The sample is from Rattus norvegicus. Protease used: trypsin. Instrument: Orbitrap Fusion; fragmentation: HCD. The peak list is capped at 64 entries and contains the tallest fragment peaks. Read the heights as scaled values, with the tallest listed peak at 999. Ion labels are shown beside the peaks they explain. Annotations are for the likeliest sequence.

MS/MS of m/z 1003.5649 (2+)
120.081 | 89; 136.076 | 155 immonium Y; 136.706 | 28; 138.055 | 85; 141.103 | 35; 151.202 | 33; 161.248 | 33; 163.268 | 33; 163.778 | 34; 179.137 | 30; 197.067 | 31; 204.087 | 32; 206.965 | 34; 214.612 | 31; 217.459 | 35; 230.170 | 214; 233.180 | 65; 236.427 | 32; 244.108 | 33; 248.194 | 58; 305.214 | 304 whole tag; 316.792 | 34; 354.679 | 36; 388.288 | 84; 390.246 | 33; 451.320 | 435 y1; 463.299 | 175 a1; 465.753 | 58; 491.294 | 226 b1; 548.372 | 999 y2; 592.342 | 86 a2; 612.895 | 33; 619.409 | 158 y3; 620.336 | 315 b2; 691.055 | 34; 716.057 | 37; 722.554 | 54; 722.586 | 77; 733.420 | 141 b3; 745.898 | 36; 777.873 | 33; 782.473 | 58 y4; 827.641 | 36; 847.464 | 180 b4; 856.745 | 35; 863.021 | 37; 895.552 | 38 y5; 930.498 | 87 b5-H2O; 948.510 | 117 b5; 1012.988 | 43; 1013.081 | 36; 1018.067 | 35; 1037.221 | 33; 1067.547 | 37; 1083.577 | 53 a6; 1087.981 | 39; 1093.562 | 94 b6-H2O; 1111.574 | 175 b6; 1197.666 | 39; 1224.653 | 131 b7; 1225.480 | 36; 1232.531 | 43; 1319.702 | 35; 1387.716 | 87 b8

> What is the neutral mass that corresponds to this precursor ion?
That works out to 2005.115 Da: (m/z − 1.00728) × 2.

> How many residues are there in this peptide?
11 residues.

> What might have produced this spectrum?
[+304.2071]-WELNTYLYAPK[+304.2071]
Posterior probability: 99%

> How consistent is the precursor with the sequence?
Expected m/z 1003.5658; deviation -0.9 ppm.

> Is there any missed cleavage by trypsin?
No missed cleavages.

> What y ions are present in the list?
y1, y2, y3, y4 and y5.

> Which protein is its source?
Protein O-GlcNAcase (Oga, Q8VIJ5), residues 88 to 98.